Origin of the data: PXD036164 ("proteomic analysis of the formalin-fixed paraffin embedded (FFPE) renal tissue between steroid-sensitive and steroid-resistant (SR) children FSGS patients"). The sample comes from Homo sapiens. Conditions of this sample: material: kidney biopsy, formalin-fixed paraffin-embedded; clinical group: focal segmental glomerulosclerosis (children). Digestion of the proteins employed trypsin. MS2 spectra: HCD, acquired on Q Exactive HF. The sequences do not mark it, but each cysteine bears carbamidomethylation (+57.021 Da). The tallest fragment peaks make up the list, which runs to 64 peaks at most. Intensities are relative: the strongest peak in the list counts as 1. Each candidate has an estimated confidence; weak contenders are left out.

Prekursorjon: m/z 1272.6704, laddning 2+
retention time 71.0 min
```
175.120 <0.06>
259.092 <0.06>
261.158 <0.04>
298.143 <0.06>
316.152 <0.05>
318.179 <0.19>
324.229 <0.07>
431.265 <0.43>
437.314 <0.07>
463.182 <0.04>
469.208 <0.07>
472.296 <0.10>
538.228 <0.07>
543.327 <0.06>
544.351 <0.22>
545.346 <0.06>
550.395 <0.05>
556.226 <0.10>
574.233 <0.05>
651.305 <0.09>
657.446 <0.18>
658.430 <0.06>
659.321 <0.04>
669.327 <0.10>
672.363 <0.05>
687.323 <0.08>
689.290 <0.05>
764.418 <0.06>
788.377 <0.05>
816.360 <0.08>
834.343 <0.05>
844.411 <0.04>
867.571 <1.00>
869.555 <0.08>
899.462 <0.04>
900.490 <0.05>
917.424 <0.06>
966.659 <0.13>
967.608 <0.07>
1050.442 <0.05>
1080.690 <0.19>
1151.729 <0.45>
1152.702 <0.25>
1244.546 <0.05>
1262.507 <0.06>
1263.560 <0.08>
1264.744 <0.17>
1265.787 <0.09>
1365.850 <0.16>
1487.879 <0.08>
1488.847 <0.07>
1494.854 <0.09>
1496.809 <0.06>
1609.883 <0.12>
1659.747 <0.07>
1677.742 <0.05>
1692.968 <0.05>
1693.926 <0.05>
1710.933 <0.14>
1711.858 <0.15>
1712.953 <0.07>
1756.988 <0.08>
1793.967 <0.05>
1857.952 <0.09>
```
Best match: EELDSLM[Oxidation]TDETIANVPILILGNK [99%]
Formula: C110H186N26O40S; Monoisotopic mass: 2543.3040 Da; Precursor mass error: +8.7 ppm; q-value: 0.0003; Source protein: Small COPII coat GTPase SAR1B (SAR1B, Q9Y6B6); Location: 113-135; Organism: Homo sapiens; Order not fixed by the main ion series: L3-S5, T8-D9, T11-I12, N14-V15, P16-L18, N22-K23
Marked peaks: {"867.571": "y8", "1151.729": "y11", "431.265": "y4", "544.351": "y5", "318.179": "y3", "1080.690": "y10", "1365.850": "y13", "1710.933": "y16", "556.226": "b5-H2O", "816.360": "b7-H2O", "687.323": "b6", "437.314": "int PILI", "1659.747": "b15-H2O", "324.229": "int PIL", "259.092": "b2", "1262.507": "b11-H2O", "298.143": "int LDS-H2O", "1692.968": "y16-H2O", "550.395": "int PILIL", "834.343": "b7", "1677.742": "b15", "1050.442": "b9", "1693.926": "y16-NH3", "574.233": "b5", "316.152": "int LDS", "261.158": "y2"}